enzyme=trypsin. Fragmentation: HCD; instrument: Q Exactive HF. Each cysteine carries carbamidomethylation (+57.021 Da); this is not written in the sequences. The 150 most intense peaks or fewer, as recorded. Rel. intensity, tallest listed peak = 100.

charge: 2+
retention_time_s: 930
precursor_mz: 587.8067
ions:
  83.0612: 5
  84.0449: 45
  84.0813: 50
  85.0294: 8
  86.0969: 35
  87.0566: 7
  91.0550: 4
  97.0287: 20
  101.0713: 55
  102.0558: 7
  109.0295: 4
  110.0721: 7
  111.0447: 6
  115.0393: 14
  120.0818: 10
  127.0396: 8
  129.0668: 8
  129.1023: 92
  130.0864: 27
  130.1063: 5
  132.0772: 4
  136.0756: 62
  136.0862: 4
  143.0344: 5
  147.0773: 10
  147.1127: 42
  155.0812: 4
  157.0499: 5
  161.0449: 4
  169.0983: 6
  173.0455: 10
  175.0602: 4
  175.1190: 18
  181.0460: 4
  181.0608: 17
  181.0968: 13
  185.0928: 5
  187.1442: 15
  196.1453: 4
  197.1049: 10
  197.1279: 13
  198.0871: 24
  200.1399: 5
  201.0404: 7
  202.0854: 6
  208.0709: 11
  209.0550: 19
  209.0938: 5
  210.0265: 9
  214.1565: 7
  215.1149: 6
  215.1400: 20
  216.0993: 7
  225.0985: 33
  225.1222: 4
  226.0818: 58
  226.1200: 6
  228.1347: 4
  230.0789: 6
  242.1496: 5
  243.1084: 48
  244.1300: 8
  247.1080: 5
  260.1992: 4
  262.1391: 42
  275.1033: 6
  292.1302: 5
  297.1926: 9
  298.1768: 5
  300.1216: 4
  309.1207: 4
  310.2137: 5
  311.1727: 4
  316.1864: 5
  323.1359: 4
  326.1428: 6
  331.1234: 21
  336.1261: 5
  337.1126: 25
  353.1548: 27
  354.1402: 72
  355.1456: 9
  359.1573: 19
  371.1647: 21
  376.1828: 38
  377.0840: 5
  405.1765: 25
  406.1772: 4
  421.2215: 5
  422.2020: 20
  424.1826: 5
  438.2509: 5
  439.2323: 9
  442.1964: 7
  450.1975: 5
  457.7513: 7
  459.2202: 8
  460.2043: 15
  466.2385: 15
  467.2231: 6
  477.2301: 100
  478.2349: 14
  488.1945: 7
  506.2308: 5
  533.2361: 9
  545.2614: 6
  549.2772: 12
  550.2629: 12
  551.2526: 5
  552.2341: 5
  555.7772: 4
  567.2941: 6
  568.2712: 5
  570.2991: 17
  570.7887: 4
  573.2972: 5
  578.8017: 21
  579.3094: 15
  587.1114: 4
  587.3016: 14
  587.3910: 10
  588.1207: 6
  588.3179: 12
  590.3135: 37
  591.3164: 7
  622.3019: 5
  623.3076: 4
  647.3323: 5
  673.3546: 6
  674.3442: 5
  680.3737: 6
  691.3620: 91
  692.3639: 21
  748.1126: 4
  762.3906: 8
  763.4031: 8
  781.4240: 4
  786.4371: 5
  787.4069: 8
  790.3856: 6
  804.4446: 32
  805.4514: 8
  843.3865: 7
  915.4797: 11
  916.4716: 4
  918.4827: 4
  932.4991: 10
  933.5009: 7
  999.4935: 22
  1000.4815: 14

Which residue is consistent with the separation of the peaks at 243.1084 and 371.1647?
Observed difference: 128.0563. Matching residue: glutamine (Q). Residue mass: 128.0586.

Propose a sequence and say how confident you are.
QNQITITNDK (confidence 99%)

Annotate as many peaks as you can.
imm. Q-NH3: 84.04
imm. K-NH3: 84.08
imm. L/I: 86.10
imm. N: 87.06
a1: 101.07
y1-H2O: 129.10
y1-NH3: 130.09
y1-H2O isotope: 130.11
y1: 147.11
internal IT-CO: 187.14
internal IT-H2O: 197.13
internal TN-H2O: 198.09
internal QI-CO: 214.16
a2: 215.11
internal IT: 215.14
internal TN: 216.10
b2-H2O: 225.10
b2-NH3: 226.08
internal ND: 230.08
internal QI: 242.15
b2: 243.11
y2-H2O: 244.13
y2: 262.14
internal TIT-H2O: 298.18
internal TIT: 316.19
internal TND: 331.12
b3-H2O: 353.15
b3-NH3: 354.14
b3-NH3 isotope: 355.15
y3-NH3: 359.16
b3: 371.16
y3: 376.18
y8-H2O^2: 457.75
y4-H2O: 459.22
y4-NH3: 460.20
b4-H2O: 466.24
b4-NH3: 467.22
y4: 477.23
y4 isotope: 478.23
b5-NH3: 568.27
prec-H2O^2: 578.80
y5: 590.31
y5 isotope: 591.32
y6-H2O: 673.35
b6-H2O: 680.37
y6: 691.36
y6 isotope: 692.36
b7-H2O: 781.42
y7-H2O: 786.44
y7: 804.44
y7 isotope: 805.45
y8-NH3: 915.48
y8: 932.50
y8 isotope: 933.50